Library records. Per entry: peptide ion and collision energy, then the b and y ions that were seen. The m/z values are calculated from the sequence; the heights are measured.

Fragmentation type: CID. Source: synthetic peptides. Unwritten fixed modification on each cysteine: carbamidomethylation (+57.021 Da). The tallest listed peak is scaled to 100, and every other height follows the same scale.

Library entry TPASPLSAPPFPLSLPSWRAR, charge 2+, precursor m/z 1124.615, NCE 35
357.177   1% = b4
454.230   1% = b5
567.314   4% = b6
588.336   6% = y4
591.841   3% = y10^2
654.346   3% = b7
665.375   3% = y11^2
675.369   3% = y5
713.901   6% = y12^2
725.383   17% = b8
762.428   59% = y13^2
772.421   21% = y6
797.946   20% = y14^2
822.436   4% = b9
841.462   13% = y15^2
885.505   11% = y7
898.004   7% = y16^2
919.488   3% = b10
946.531   38% = y17^2
972.537   18% = y8
990.047   100% = y18^2
1002.041   8% = b19^2
1025.565   87% = y19^2
1037.560   4% = b20^2
1066.557   8% = b11
1074.092   17% = y20^2
1085.621   14% = y9
1163.609   1% = b12
1182.674   24% = y10
1276.694   3% = b13
1329.743   7% = y11
1363.726   4% = b14
1426.795   8% = y12
1476.810   8% = b15
1523.848   76% = y13
1573.862   3% = b16
1594.885   13% = y14
1660.895   1% = b17
1681.917   4% = y15
1795.001   1% = y16
1892.054   4% = y17
1979.086   3% = y18

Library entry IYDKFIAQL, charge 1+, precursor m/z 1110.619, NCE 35
392.182   3% = b3
444.282   2% = y4
520.277   10% = b4
591.350   7% = y5
667.345   32% = b5
719.445   9% = y6
780.429   83% = b6
834.472   11% = y7
851.466   80% = b7
979.525   100% = b8
997.535   13% = y8

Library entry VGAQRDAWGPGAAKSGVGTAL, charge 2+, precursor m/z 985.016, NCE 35
356.193   3% = b4
512.294   12% = b5
517.298   4% = y6
583.789   2% = b12^2
604.330   6% = y7
619.307   2% = b13^2
627.321   52% = b6
671.859   8% = y15^2
683.355   5% = b14^2
698.358   20% = b7
726.871   15% = b15^2
729.373   2% = y16^2
732.425   20% = y8
755.381   4% = b16^2
803.462   19% = y9
804.916   17% = b17^2
807.423   4% = y17^2
833.426   6% = b18^2
871.453   7% = y18^2
874.499   6% = y10
884.437   100% = b8
906.971   11% = y19^2
919.469   34% = b20^2
931.521   3% = y11
935.482   10% = y20^2
941.459   57% = b9
1028.573   21% = y12
1038.512   4% = b10
1085.595   46% = y13
1095.533   12% = b11
1166.570   41% = b12
1237.607   39% = b13
1271.674   14% = y14
1342.711   27% = y15
1365.702   48% = b14
1452.734   8% = b15
1457.738   3% = y16
1509.756   3% = b16
1613.839   1% = y17

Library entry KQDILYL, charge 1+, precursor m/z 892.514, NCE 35
257.161   2% = b2
295.165   1% = y2
372.188   8% = b3
408.249   1% = y3
485.272   22% = b4
598.356   56% = b5
761.419   100% = b6
764.419   5% = y6

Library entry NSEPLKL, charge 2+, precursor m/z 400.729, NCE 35
132.102   14% = y1
202.082   51% = b2
260.197   14% = y2
300.192   3% = y5^2
331.125   32% = b3
335.182   14% = b6^2
343.708   14% = y6^2
373.281   8% = y3
470.334   100% = y4
541.262   11% = b5
599.376   49% = y5
669.357   27% = b6
686.408   8% = y6

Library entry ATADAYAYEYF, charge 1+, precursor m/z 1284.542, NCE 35
593.257   6% = b6
621.255   3% = y4
664.294   8% = b7
692.293   6% = y5
827.357   20% = b8
855.356   9% = y6
926.393   2% = y7
956.400   61% = b9
1041.420   3% = y8
1112.457   2% = y9
1119.463   100% = b10

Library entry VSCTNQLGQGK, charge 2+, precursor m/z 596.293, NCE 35
187.108   7% = b2
204.134   13% = y2
315.682   6% = y6^2
332.193   6% = y3
347.138   4% = b3
389.214   54% = y4
448.186   9% = b4
502.298   57% = y5
503.243   100% = y9^2
546.759   34% = y10^2
562.229   13% = b5
630.357   15% = y6
690.288   10% = b6
744.400   31% = y7
803.372   16% = b7
845.448   39% = y8
860.393   4% = b8
988.452   18% = b9
1005.478   22% = y9
1045.473   6% = b10
1092.510   4% = y10

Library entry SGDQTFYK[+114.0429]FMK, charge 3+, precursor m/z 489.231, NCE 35
145.061   7% = b2
147.113   11% = y1
213.114   4% = y3^2
260.088   21% = b3
278.153   27% = y2
334.183   23% = y4^2
388.146   17% = b4
415.715   80% = y5^2
425.222   69% = y3
489.194   1% = b5
521.235   20% = b8^2
539.773   38% = y7^2
594.770   24% = b9^2
603.802   18% = y8^2
636.262   35% = b6
660.290   5% = b10^2
661.316   100% = y9^2
667.360   89% = y4
689.827   93% = y10^2
799.326   10% = b7
830.423   67% = y5
977.491   6% = y6
1041.464   2% = b8
1078.539   5% = y7
1188.532   3% = b9

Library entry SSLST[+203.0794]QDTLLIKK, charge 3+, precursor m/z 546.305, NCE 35
175.071   6% = b2
275.208   1% = y2
288.155   2% = b3
358.257   4% = y6^2
375.187   2% = b4
388.292   1% = y3
415.771   1% = y7^2
479.800   4% = y8^2
501.376   4% = y4
614.460   5% = y5
631.864   11% = y9^2
675.380   29% = y10^2
679.314   2% = b5
715.508   6% = y6
731.922   100% = y11^2
745.901   3% = b12^2
775.438   5% = y12^2
807.373   4% = b6

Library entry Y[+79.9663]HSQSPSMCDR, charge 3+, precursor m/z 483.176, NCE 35
175.119   12% = y1
290.146   6% = y2
291.112   6% = y4^2
298.597   2% = b4^2
334.628   3% = y5^2
342.113   17% = b5^2
381.096   13% = b2
383.155   100% = y6^2
390.639   12% = b6^2
426.671   11% = y7^2
434.155   28% = b7^2
450.177   54% = y3
468.128   23% = b3
490.700   14% = y8^2
499.676   14% = b8^2
534.216   2% = y9^2
579.691   4% = b9^2
581.217   53% = y4
596.186   9% = b4
602.745   2% = y10^2
637.204   2% = b10^2
668.249   17% = y5
683.219   51% = b5
765.302   14% = y6
780.271   3% = b6
852.334   1% = y7
867.303   6% = b7
998.344   1% = b8

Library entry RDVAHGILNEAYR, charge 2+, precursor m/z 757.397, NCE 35
272.135   14% = b2
318.664   2% = b6^2
338.182   4% = y2
371.204   2% = b3
375.206   4% = b7^2
383.198   2% = y6^2
409.219   25% = y3
431.748   1% = b8^2
442.241   6% = b4
468.251   2% = y8^2
488.770   2% = b9^2
536.780   7% = y9^2
538.262   5% = y4
553.291   12% = b10^2
572.299   4% = y10^2
579.300   14% = b5
588.810   18% = b11^2
621.833   1% = y11^2
636.321   6% = b6
652.305   6% = y5
670.341   7% = b12^2
679.347   10% = y12^2
749.405   100% = b7
765.389   5% = y6
862.489   11% = b8
878.473   4% = y7
935.495   19% = y8
976.532   6% = b9
1072.553   11% = y9
1105.575   25% = b10
1143.591   8% = y10
1176.612   6% = b11
1242.659   25% = y11
1339.675   17% = b12
1357.686   12% = y12

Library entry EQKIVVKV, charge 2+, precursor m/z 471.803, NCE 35
222.663   2% = y4^2
246.181   29% = y2
258.108   4% = b2
299.682   2% = b5^2
343.252   6% = y6^2
345.250   12% = y3
349.216   2% = b6^2
386.203   4% = b3
407.281   29% = y7^2
413.263   100% = b7^2
444.318   47% = y4
499.287   6% = b4
557.402   12% = y5
598.356   4% = b5
685.497   12% = y6
697.424   6% = b6
813.556   4% = y7
825.519   8% = b7

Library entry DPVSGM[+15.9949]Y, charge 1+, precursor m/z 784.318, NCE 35
312.155   14% = b3
329.117   13% = y2
386.138   7% = y3
399.187   16% = b4
456.209   12% = b5
473.170   51% = y4
572.238   13% = y5
603.244   100% = b6
669.291   16% = y6